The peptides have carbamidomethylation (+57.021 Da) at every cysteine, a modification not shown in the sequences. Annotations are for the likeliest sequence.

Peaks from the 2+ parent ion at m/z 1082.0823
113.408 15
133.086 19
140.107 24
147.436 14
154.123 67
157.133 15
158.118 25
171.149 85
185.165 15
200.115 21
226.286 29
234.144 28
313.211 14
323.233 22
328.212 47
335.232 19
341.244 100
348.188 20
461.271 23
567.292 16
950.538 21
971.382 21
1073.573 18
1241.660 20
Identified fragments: 234.14 is y2, 348.19 is y3, 461.27 is y4, 200.12 is b1, 950.54 is b8, 1241.66 is b10, 1073.57 is precursor-NH3 2+
Peptide call: (carb)-RPIVEQALYQFSNLLNSK
Reliability: 0.35
Next best: none

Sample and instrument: The analysed material came from Mus musculus. Sample details: strain: NIH3T3; material: cell lysate; extract: biotinylated 20(S)-hydroxycholesterol probe pulldown. The peptides result from digestion with trypsin. Fragmentation by HCD.